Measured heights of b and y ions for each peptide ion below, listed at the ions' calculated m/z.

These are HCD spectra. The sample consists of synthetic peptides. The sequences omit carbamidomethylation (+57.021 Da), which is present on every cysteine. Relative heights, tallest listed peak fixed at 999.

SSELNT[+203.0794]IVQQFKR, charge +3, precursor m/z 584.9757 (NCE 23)
[175.071,999] <b2>
[175.119,160] <y1>
[304.114,659] <b3>
[417.198,370] <b4>
[450.282,120] <y3>
[531.241,140] <b5>
[578.341,280] <y4>
[668.865,569] <y9^2>
[706.399,460] <y5>
[725.407,769] <y10^2>
[789.928,879] <y11^2>
[805.468,929] <y6>
[918.552,460] <y7>

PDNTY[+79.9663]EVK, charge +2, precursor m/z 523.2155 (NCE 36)
[147.113,909] <y1>
[213.087,609] <b2>
[246.181,509] <y2>
[327.130,110] <b3>
[375.224,90] <y3>
[428.178,80] <b4>
[618.253,370] <y4>
[671.207,110] <b5>
[719.301,320] <y5>
[800.250,220] <b6>
[833.344,559] <y6>
[948.371,999] <y7>

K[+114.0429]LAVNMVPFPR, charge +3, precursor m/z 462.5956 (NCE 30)
[175.119,40] <y1>
[258.650,90] <y4^2>
[272.172,90] <y2>
[320.692,20] <b5^2>
[356.229,40] <b2>
[373.705,10] <y6^2>
[419.240,40] <y3>
[427.266,30] <b3>
[480.260,10] <y8^2>
[516.293,999] <y4>
[526.335,50] <b4>
[615.361,20] <y5>
[640.378,320] <b5>
[746.402,180] <y6>
[771.418,290] <b6>

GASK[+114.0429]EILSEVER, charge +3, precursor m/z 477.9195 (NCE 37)
[129.066,80] <b2>
[175.119,270] <y1>
[304.162,90] <y2>
[403.230,320] <y3>
[458.236,20] <b4>
[515.264,20] <b9^2>
[532.273,210] <y4>
[587.278,110] <b5>
[619.305,999] <y5>
[700.362,100] <b6>
[732.389,300] <y6>
[845.473,70] <y7>
[974.515,100] <y8>

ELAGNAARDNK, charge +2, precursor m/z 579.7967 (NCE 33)
[147.113,999] <y1>
[243.134,270] <b2>
[261.156,300] <y2>
[314.171,80] <b3>
[371.193,90] <b4>
[423.215,110] <y8^2>
[458.733,410] <y9^2>
[515.275,180] <y10^2>
[603.321,180] <y5>
[674.358,190] <y6>
[788.401,250] <y7>
[845.422,460] <y8>
[898.438,250] <b9>
[916.460,579] <y9>

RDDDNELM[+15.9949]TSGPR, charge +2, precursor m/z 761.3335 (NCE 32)
[387.162,571] <b3>
[502.189,999] <b4>
[745.275,143] <b6>
[1020.478,285] <y9>
[1135.505,143] <y10>

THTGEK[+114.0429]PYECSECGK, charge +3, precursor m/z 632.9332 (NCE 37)
[147.113,70] <y1>
[204.134,150] <y2>
[239.114,999] <b2>
[340.162,190] <b3>
[364.165,500] <y3>
[384.685,30] <b6^2>
[397.183,50] <b4>
[493.208,140] <y4>
[514.743,30] <b8^2>
[526.226,220] <b5>
[565.218,110] <y9^2>
[580.240,340] <y5>
[686.287,30] <y10^2>
[740.270,539] <y6>
[768.363,130] <b6>
[869.313,450] <y7>
[1032.376,290] <y8>
[1129.429,569] <y9>

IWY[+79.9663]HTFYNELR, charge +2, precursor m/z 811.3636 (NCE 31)
[175.119,220] <y1>
[288.203,450] <y2>
[300.171,430] <b2>
[417.246,70] <y3>
[540.267,270] <y8^2>
[543.200,400] <b3>
[661.782,889] <y9^2>
[667.766,20] <b9^2>
[680.259,140] <b4>
[694.352,340] <y5>
[754.822,779] <y10^2>
[781.307,140] <b5>
[841.420,639] <y6>
[928.375,60] <b6>
[942.468,999] <y7>
[1079.527,889] <y8>
[1091.439,60] <b7>
[1205.482,30] <b8>
[1322.557,500] <y9>
[1334.524,80] <b9>
[1447.608,20] <b10>
[1508.636,20] <y10>

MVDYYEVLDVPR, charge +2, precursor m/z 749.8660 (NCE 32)
[175.119,90] <y1>
[231.116,350] <b2>
[272.172,400] <y2>
[346.143,779] <b3>
[371.240,679] <y3>
[486.267,250] <y4>
[509.206,80] <b4>
[599.351,430] <y5>
[672.270,30] <b5>
[698.420,509] <y6>
[801.312,30] <b6>
[827.462,779] <y7>
[990.525,869] <y8>
[1153.589,410] <y9>
[1268.616,999] <y10>
[1367.684,80] <y11>

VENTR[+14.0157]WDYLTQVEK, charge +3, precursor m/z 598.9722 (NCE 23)
[147.113,30] <y1>
[229.118,290] <b2>
[276.155,30] <y2>
[307.666,20] <b5^2>
[375.224,20] <y3>
[440.742,10] <y7^2>
[458.220,60] <b7^2>
[503.282,10] <y4>
[539.751,50] <b8^2>
[596.293,30] <b9^2>
[604.330,210] <y5>
[614.326,20] <b5>
[646.817,10] <b10^2>
[676.354,50] <y10^2>
[717.414,130] <y6>
[726.878,90] <y11^2>
[783.899,999] <y12^2>
[848.420,529] <y13^2>
[880.477,80] <y7>
[915.432,50] <b7>
[995.504,50] <y8>
[1078.495,50] <b8>
[1181.584,10] <y9>

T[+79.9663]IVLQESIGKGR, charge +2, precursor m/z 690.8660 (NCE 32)
[175.119,30] <y1>
[232.140,120] <y2>
[295.105,70] <b2>
[360.235,40] <y3>
[394.174,90] <b3>
[417.257,240] <y4>
[437.741,90] <y8^2>
[494.283,360] <y9^2>
[530.341,120] <y5>
[543.817,430] <y10^2>
[600.359,150] <y11^2>
[617.373,400] <y6>
[746.416,609] <y7>
[874.474,859] <y8>
[987.558,999] <y9>
[1086.627,440] <y10>
[1199.711,90] <y11>

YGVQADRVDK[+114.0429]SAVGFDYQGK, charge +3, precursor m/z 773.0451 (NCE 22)
[204.134,70] <y2>
[221.092,80] <b2>
[320.160,70] <b3>
[332.193,70] <y3>
[448.219,50] <b4>
[610.283,70] <y5>
[623.812,220] <b10^2>
[657.328,130] <y11^2>
[667.328,280] <b11^2>
[702.847,719] <b12^2>
[752.381,999] <b13^2>
[757.352,170] <y6>
[780.892,240] <b14^2>
[814.373,859] <y7>
[854.426,100] <b15^2>
[889.453,50] <b8>
[899.940,120] <y15^2>
[911.940,60] <b16^2>
[913.441,579] <y8>
[935.458,180] <y16^2>
[984.479,180] <y9>
[999.487,290] <y17^2>
[1004.480,140] <b9>
[1057.500,90] <b18^2>
[1071.510,150] <y10>